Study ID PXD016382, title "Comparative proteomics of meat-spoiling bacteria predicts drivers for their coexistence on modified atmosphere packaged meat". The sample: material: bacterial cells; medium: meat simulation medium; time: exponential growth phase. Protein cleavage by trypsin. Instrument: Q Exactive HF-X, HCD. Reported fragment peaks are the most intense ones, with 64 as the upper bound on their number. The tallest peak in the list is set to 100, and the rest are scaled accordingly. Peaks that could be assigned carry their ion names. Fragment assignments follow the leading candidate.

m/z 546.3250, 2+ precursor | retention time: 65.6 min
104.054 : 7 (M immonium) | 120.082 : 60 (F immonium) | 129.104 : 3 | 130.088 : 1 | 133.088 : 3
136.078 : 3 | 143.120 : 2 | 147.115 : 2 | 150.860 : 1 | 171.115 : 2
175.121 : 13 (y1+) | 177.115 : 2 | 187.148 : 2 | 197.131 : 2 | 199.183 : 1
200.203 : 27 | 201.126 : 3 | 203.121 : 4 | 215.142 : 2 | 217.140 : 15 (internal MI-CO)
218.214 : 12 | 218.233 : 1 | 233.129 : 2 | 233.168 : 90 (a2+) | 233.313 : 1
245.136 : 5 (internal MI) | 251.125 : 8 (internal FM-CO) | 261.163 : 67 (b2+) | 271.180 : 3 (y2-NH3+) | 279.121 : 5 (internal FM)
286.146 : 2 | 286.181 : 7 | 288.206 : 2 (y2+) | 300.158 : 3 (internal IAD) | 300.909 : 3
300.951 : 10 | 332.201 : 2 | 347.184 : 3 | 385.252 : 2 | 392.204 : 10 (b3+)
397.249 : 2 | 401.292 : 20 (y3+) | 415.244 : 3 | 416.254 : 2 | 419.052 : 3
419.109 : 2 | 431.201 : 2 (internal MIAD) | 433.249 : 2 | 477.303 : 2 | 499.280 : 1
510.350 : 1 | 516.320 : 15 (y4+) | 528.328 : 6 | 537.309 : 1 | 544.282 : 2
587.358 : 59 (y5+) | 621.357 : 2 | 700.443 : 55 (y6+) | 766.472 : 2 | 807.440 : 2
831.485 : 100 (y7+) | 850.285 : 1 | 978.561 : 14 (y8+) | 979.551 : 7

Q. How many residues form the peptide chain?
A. Peptide length = 9 residues.

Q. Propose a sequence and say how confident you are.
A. LFMIADLLR (99%)

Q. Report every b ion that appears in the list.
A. b2 and b3.

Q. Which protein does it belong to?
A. Carbamoyl phosphate synthase large chain (carB, A0ABS7V3S6, Leuconostoc gelidum), residues 432 to 440; number of other genes with the same peptide: 1.

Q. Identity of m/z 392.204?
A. The annotation at m/z 392.204 is b3+, which stands for the first 3 residues (LFM), charge 1+.